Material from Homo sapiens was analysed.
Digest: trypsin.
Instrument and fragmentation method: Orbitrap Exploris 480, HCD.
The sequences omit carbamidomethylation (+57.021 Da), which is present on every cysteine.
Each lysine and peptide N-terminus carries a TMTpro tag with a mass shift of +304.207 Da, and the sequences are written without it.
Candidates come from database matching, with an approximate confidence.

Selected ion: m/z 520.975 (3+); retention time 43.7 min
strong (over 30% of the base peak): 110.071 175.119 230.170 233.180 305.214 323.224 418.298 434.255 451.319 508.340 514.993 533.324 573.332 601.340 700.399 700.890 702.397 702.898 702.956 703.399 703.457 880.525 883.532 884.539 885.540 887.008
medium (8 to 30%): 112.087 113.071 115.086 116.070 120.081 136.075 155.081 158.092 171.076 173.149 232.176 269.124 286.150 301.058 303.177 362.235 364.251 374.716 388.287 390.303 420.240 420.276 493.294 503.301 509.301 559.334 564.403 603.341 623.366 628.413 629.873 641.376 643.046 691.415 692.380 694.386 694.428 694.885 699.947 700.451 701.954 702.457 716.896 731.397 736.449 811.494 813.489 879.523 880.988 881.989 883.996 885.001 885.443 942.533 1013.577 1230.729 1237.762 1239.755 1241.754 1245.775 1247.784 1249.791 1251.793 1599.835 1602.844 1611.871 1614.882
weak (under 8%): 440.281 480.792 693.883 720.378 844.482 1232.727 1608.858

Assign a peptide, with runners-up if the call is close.
* SRAELVGQLQR (0.99)

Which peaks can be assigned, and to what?
112.09 immonium R-17, 158.09 y1-17, 175.12 y1, 286.15 y2-17, 303.18 y2, 305.21 cleaved tag, 364.25 a1, 374.72 b4^2+, 480.79 b6^2+, 509.30 b7^2+, 573.33 b8^2+, 601.34 y5, 629.87 b9^2+, 731.40 b4-17, 813.49 y7, 844.48 b5-17, 942.53 y8, 1013.58 y9

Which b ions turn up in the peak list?
b4, b6, b7, b8 and b9.